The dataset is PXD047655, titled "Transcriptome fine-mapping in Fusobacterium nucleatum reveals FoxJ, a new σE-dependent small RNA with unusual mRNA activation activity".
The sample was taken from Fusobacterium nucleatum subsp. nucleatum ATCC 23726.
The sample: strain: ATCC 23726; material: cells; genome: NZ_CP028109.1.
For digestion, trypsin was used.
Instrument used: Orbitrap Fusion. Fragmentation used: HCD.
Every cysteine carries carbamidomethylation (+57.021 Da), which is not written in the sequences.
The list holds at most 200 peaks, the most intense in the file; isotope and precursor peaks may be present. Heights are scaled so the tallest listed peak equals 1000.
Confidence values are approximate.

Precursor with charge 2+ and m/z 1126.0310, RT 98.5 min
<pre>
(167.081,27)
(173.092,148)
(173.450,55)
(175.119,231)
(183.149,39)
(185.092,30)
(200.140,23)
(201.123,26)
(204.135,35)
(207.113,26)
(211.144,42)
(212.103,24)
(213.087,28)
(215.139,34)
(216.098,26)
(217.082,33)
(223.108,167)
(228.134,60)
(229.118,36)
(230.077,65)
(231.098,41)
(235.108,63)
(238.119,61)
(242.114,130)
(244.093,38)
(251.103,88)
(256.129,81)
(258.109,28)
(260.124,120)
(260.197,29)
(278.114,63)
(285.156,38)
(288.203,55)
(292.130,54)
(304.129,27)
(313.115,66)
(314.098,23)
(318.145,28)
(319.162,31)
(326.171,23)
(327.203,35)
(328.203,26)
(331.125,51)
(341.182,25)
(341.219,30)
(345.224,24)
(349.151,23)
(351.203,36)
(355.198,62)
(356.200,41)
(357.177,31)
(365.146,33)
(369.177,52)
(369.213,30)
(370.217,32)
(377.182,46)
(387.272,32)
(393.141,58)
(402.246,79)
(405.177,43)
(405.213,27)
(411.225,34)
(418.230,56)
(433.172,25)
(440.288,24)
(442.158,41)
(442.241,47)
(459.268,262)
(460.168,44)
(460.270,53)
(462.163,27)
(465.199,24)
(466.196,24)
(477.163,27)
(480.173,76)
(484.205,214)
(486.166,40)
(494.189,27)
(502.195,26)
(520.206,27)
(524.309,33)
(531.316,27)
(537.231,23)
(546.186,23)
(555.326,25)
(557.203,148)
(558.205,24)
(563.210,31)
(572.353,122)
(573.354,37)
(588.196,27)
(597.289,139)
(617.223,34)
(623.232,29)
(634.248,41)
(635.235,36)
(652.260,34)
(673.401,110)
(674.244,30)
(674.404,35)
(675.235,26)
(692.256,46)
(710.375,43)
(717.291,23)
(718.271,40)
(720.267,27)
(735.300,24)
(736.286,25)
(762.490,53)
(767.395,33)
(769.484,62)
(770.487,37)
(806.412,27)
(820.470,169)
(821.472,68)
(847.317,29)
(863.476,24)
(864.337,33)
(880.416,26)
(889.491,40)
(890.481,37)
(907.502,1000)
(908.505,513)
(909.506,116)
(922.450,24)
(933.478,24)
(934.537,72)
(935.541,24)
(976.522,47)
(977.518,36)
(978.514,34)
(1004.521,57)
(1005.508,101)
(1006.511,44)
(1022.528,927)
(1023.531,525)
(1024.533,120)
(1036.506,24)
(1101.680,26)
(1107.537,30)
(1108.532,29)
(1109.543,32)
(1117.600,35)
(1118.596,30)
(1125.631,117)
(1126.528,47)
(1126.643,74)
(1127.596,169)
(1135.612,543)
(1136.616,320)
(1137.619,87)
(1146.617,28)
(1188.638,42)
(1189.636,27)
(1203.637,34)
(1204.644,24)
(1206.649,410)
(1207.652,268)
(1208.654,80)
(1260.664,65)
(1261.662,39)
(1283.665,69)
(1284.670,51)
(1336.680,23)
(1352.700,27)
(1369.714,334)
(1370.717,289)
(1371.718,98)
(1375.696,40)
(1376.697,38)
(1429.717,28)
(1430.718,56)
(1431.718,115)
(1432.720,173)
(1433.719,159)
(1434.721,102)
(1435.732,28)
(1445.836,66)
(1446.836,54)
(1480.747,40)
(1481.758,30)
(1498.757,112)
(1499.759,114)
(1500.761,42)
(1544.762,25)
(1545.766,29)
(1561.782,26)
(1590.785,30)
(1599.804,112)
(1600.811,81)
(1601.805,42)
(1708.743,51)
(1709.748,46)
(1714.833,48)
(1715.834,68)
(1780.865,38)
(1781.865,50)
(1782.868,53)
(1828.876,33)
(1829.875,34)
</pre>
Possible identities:
- TASYNDTEYALN[Deamidated]SFTLGGGIR (very strong, 99%)
Chemical formula: C98H147N25O36 | Protein: Outer membrane protein transport protein, Ompp1/FadL/TodX family (HMPREF0397_0080, D5RA45) | Order not fixed by the main ion series: T1-A2
Ion assignments:
| m/z | ion |
|---|---|
| 907.502 | y9 |
| 1022.528 | y10 |
| 1135.612 | y11 |
| 1023.531 | y10 M+1 |
| 908.505 | y9 M+1 |
| 1206.649 | y12 |
| 1369.714 | y13 |
| 1136.616 | y11 M+1 |
| 1370.717 | y13 M+1 |
| 1207.652 | y12 M+1 |
| 459.268 | y5 |
| 175.119 | y1 |
| 820.470 | y8 |
| 223.108 | SY-CO internal |
| 173.092 | b2 |
| 242.114 | b3-H2O |
| 572.353 | y6 |
| 260.124 | b3 |
| 1024.533 | y10 M+2 |
| 909.506 | y9 M+2 |
| 1499.759 | y14 M+1 |
| 1498.757 | y14 |
| 1599.804 | y15 |
| 673.401 | y7 |
| 1005.508 | y10-NH3 |
| 1371.718 | y13 M+2 |
| 251.103 | SY internal |
| 1137.619 | y11 M+2 |
| 1600.811 | y15 M+1 |
| 1208.654 | y12 M+2 |
| 402.246 | y4 |
| 480.173 | SYND internal |
| 821.472 | y8 M+1 |
| 1715.834 | y16 M+1 |
| 313.115 | NDT-H2O internal |
| 230.077 | ND internal |
| 278.114 | YN internal |
| 235.108 | YA internal |
| 228.134 | LGG internal |
| 393.141 | YND internal |
| 1004.521 | y10-H2O |
| 288.203 | y2 |
| 460.270 | y5 M+1 |
| 331.125 | NDT internal |
| 1714.833 | y16 |
| 442.241 | y5-NH3 |
| 1006.511 | y10-NH3 M+1 |
| 460.168 | NDTE internal |
| 405.177 | b4-H2O |
| 1500.761 | y14 M+2 |
| 1601.805 | y15 M+2 |
| 1188.638 | y12-H2O |
| 231.098 | TE internal |
| 634.248 | b6-H2O |
| 1480.747 | y14-H2O |
| 889.491 | y9-H2O |
| 285.156 | LGGG internal |
| 573.354 | y6 M+1 |
| 890.481 | y9-NH3 |
| 229.118 | LN[Deamidated] internal |
| 635.235 | b6-NH3 |
| 1117.600 | y11-H2O |
| 674.404 | y7 M+1 |
| 652.260 | b6 |
| 215.139 | TL internal |
| 1829.875 | y17 M+1 |
| 365.146 | SYN internal |
| 864.337 | b8-H2O |
| 1828.876 | y17 |
| 217.082 | DT internal |
| 1118.596 | y11-H2O M+1 |
| 1481.758 | y14-H2O M+1 |
| 213.087 | TE-H2O internal |
| 494.189 | YNDT internal |
| 1189.636 | y12-H2O M+1 |
| 520.206 | b5-NH3 |
| 207.113 | YA-CO internal |
| 201.123 | LN[Deamidated]-CO internal |
| 736.286 | b7-NH3 |
| 555.326 | y6-NH3 |
| 735.300 | b7-H2O |
| 465.199 | TEYA internal |
| 345.224 | y3 |
| 537.231 | b5 |